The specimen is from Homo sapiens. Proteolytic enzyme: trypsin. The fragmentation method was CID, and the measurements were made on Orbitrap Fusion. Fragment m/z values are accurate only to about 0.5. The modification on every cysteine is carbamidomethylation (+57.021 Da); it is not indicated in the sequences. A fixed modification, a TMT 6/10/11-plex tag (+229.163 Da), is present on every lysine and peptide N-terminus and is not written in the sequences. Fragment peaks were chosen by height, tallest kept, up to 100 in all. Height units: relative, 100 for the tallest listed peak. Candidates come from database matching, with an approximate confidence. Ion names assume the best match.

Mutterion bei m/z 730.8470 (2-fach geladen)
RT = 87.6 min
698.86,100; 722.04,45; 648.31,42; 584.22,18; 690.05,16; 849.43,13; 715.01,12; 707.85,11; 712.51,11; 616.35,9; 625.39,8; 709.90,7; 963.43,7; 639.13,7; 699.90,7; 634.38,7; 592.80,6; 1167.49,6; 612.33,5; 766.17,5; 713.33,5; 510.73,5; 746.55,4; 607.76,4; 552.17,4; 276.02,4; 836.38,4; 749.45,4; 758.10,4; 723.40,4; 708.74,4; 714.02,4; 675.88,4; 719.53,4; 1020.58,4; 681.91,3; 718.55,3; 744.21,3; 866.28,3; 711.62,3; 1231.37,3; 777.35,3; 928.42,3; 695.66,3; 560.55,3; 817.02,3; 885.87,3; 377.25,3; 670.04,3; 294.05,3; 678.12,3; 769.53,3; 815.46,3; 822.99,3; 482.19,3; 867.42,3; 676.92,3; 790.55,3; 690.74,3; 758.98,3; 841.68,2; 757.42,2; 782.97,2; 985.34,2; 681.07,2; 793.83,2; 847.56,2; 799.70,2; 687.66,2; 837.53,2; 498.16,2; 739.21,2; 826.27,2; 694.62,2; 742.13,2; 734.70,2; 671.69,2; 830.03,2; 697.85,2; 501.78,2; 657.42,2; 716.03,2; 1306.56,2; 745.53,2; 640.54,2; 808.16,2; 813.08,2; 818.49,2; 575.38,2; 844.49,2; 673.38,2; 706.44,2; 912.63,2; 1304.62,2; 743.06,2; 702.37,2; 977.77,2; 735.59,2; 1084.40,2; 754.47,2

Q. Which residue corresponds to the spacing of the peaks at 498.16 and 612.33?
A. Measured gap 114.17 versus residue mass 114.04: a match to asparagine (N).

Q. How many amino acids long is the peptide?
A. Its length is 10 residues.

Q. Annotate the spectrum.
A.
- 294.05: y2
- 498.16: y4
- 612.33: y5
- 749.45: y6
- 836.38: y7
- 377.25: b1
- 625.39: b3
- 712.51: b4
- 849.43: b5
- 963.43: b6
- 1020.58: b7
- 1167.49: b8
- 584.22: b8++
- 648.31: b9++
- 722.04: parent-H2O++
- 713.33: b4 M+1
- 837.53: y7 M+1

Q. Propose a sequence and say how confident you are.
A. FFTSHNGM(ox)QF
P(correct): 0.99

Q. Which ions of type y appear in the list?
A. y2, y4, y5, y6 and y7.

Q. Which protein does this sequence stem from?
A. Fibrinogen gamma chain (FGG, P02679), residues 329 to 338.